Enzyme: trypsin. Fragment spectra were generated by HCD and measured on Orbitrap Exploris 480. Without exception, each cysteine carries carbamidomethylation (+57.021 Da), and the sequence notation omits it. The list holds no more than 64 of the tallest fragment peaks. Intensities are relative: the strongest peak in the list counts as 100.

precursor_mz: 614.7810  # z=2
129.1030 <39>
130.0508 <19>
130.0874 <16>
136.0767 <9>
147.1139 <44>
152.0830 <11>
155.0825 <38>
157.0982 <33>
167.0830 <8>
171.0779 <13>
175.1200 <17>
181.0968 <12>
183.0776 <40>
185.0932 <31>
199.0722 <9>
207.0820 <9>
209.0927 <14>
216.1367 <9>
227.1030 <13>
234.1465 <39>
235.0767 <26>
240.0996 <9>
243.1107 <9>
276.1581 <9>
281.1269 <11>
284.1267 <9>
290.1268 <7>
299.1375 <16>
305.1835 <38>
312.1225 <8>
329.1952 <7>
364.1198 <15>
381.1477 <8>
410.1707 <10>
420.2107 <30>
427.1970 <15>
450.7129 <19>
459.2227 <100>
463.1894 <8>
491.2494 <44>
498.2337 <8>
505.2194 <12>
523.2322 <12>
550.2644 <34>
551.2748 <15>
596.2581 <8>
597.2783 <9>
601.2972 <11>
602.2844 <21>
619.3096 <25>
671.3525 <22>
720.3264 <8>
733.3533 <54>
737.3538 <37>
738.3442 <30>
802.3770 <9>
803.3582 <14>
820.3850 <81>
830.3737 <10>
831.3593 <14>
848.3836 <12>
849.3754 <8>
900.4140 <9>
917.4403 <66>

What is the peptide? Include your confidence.
[Gln->pyro-Glu]-QAEPSNQADASK (confidence 0.99)

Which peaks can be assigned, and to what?
y9^2 at 459.22 | y8 at 820.39 | y9 at 917.44 | y7 at 733.35 | y5 at 491.25 | y1 at 147.11 | b2 at 183.08 | y1-H2O at 129.10 | y2 at 234.15 | a2 at 155.08 | y3 at 305.18 | internal PS-CO at 157.10 | internal PS at 185.09 | y4 at 420.21 | y6 at 619.31 | y6-NH3 at 602.28 | y9-NH3^2 at 450.71 | internal PSN at 299.14 | y1-NH3 at 130.09 | internal PSNQ at 427.20 | y8-NH3 at 803.36 | internal EP-H2O at 209.09 | internal EP at 227.10 | y6-H2O at 601.30 | internal PSN-H2O at 281.13 | a3 at 284.13 | y9-NH3 at 900.41 | y2-H2O at 216.14 | y8-H2O at 802.38 | internal NQ at 243.11 | b3 at 312.12 | internal PSNQA at 498.23 | internal PS-H2O at 167.08

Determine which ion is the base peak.
m/z 459.2227 represents y9^2, namely the last 9 residues (PSNQADASK), charge 2+.

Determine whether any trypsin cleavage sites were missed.
No site was missed.